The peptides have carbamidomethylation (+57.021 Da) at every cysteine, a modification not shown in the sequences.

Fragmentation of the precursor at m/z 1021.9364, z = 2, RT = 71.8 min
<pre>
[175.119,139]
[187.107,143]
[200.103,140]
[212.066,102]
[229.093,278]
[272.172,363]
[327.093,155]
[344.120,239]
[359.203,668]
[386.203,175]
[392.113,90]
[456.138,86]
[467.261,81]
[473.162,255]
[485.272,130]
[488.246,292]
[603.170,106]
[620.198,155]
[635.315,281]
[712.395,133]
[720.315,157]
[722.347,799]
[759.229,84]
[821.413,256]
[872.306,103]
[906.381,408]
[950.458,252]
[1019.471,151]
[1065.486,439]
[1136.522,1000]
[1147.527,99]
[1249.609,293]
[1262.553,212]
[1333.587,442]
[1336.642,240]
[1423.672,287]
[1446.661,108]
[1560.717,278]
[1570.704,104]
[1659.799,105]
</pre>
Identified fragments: 175.12 y1 | 272.17 y2 | 359.20 y3 | 488.25 y4 | 635.32 y5 | 722.35 y6 | 821.41 y7 | 950.46 y8 | 1065.49 y9 | 1136.52 y10 | 1249.61 y11 | 1336.64 y12 | 1423.67 y13 | 1570.70 y14 | 229.09 b2 | 344.12 b3 | 473.16 b4 | 620.20 b5 | 212.07 b2-NH3 | 327.09 b3-NH3 | 456.14 b4-NH3 | 603.17 b5-NH3 | 187.11 internal-VS | 392.11 internal-DEM[+15.9949]
Ranking:
#1 NNDEM[+15.9949]SSIADEVSFESPR [very high]
Molecular formula: C82H127N23O36S
Calculated monoisotopic mass: 2041.8535 Da
Precursor error: +2.3 ppm
Intensity explained: 71%
Backbone bonds with an ion: 16 of 17
Neutral mass: 2041.858 Da
Order taken from the database: none

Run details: Organism: Arabidopsis thaliana. Sample details: strain: Columbia-0; genotype: wild type. The peptides result from digestion with trypsin. Spectra were acquired by HCD fragmentation; the instrument was Q Exactive HF.